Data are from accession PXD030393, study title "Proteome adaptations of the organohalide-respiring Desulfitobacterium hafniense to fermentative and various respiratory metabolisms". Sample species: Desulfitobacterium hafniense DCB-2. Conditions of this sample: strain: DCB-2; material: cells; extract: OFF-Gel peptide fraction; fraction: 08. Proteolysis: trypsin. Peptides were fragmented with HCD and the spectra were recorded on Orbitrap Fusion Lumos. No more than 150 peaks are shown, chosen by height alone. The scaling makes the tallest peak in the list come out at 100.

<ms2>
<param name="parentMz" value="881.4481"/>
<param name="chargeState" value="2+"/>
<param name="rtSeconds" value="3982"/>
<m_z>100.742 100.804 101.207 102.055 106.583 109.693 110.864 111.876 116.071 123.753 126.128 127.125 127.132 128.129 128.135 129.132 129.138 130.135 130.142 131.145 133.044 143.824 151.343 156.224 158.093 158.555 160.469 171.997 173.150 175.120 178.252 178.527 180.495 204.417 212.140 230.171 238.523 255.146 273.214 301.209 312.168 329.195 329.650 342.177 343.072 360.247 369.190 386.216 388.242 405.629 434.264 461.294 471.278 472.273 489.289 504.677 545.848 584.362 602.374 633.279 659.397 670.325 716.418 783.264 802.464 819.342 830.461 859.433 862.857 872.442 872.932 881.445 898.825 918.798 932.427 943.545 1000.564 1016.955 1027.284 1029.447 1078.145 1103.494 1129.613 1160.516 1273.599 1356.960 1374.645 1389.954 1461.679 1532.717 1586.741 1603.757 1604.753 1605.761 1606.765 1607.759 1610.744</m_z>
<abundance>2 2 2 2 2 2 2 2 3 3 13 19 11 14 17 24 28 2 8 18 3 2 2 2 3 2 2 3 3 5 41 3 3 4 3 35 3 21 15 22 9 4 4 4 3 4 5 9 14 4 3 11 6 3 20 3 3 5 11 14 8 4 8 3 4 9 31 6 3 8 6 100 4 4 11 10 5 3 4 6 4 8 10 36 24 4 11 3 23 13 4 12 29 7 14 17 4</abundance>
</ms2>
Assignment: (tmt)-ASTLGGNIGEC(cam)SGGPR [99%]
PTMs: a TMT 6/10/11-plex tag on the N-terminus and carbamidomethylation on C11 | Elemental formula: C68[13C]4H121N22[15N]O26S | Monoisotopic mass: 1760.8678 Da | Precursor error: +7.8 ppm | Matched intensity: 73% | Backbone bonds with an ion: 13 of 15 | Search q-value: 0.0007 | Protein match: D-lactate dehydrogenase (Cytochrome) (Dhaf_4382, B8FVI5) | Location: 137-152 | Protein's organism: Desulfitobacterium hafniense | Neutral mass: 1760.882 Da
Ions assigned:
102.055 → Imm-E
126.128 → reporter
127.125 → reporter
127.132 → reporter
128.129 → reporter
128.135 → reporter
129.132 → reporter
129.138 → reporter
130.135 → reporter
130.142 → reporter
131.145 → reporter
133.044 → Imm-C(cam)
158.093 → y1-17
175.120 → y1
230.171 → cleaved tag
255.146 → y2-17
273.214 → a1
301.209 → b1
312.168 → y3-17
329.195 → y3
342.177 → int LGGN
360.247 → a2
369.190 → y4-17
386.216 → y4
388.242 → b2
461.294 → a3
471.278 → b3-18
489.289 → b3
584.362 → b4-18
602.374 → b4
633.279 → y6
659.397 → b5
716.418 → b6
802.464 → a7
819.342 → y8
830.461 → b7
872.442 → precursor-18(2+)
872.932 → precursor-17(2+)
881.445 → precursor(2+)
932.427 → y9
943.545 → b8
1000.564 → b9
1029.447 → y10-17
1103.494 → y11
1129.613 → b10
1160.516 → y12
1273.599 → y13
1374.645 → y14
1461.679 → y15